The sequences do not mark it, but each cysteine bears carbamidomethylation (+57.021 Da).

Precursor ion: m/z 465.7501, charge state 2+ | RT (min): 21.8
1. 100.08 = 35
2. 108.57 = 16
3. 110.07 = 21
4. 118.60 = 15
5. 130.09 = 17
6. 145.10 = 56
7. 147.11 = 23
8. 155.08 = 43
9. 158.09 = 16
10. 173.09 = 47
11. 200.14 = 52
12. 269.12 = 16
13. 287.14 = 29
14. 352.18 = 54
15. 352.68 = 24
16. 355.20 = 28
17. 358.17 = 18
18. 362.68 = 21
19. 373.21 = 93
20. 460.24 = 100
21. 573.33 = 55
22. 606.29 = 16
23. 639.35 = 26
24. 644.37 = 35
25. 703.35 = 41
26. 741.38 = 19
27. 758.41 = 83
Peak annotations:
147.11: y1 +K
373.21: y3 +PE
460.24: y4 +S
573.33: y5 +I
644.37: y6 +A
758.41: y7 +N
173.09: b2 +AT
287.14: b3 +N
358.17: b4 +A
130.09: y1-NH3
355.20: y3-H2O
741.38: y7-NH3
155.08: b2-H2O
269.12: b3-H2O
145.10: a2
Sequence: ATNAISPEK
Certainty: 99%
PTMs: none
Monoisotopic mass: 929.4818 Da
Explained intensity: 66%
Cleavages seen: 6 of 8
From protein: C-1-tetrahydrofolate synthase, cytoplasmic (BV898_13040, A0A1W0WC16)
Stretches of unproven order: A1-T2, P7-E8

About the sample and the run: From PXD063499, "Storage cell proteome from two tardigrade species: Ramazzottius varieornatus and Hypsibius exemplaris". Species in the dataset: Ramazzottius varieornatus and Hypsibius exemplaris. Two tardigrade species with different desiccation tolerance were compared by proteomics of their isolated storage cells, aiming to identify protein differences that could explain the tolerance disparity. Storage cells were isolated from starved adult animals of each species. Storage cells from 100 starved adults per replicate isolated in HBSS, filtered (35 µm), processed with iST kit (lysis, trypsin digestion); nanoLC C18 120 min gradient, Orbitrap Exploris 480 with FAIMS (CV -45/-60), DDA HCD. The sample: material: storage cells; treatment: starved 48 h. The protease here was trypsin. The instrument in this experiment was Orbitrap Exploris 480; ions were fragmented by HCD.